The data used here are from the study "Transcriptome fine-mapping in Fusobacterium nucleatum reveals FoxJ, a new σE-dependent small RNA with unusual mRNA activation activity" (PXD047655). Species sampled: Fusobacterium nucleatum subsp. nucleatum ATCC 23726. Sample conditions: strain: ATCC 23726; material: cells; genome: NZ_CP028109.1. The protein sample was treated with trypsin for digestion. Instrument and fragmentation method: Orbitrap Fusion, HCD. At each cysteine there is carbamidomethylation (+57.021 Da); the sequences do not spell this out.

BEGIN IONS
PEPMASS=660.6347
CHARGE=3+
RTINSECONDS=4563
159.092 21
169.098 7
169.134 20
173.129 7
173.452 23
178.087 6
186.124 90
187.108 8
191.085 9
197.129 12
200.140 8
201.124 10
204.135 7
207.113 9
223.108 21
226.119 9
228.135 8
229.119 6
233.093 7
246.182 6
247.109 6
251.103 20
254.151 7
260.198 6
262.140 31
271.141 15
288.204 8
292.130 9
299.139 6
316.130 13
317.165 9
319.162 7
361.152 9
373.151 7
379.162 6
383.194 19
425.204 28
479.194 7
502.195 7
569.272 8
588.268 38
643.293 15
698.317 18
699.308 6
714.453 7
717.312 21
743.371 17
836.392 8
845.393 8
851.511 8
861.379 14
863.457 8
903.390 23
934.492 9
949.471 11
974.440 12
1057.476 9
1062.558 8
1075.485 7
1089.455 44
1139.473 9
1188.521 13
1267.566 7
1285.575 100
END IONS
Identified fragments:
  262.140 y2
  425.204 y3
  588.268 y4
  717.312 y5
  903.390 y6
  1089.455 y8
  1188.521 y9
  1285.575 y10
  643.293 y10++
  292.130 b3
  379.162 b4
  1267.566 y10-H2O
  361.152 b4-H2O
  254.151 int. PVG
  317.165 int. MGK
  373.151 int. GEW
  383.194 int. PVGE
  479.194 int. WEY
  502.195 int. GEWE
  569.272 int. PVGEW
  698.317 int. PVGEWE
  159.092 immonium W
First choice: GAYSMGKPVGEWEYYDK
Confidence: 99%
Elemental formula: C91H126N20O28S; Error: +2.6 ppm; Matched intensity: 48%; From protein: MORN repeat protein (HMPREF0397_0244, D5RAK9); Residues: 129-145; Protein's organism: Fusobacterium nucleatum; Observed mass: 1978.882 Da; Residues whose order the peaks leave open: G1-Y3, M5-K7, G10-E11, D16-K17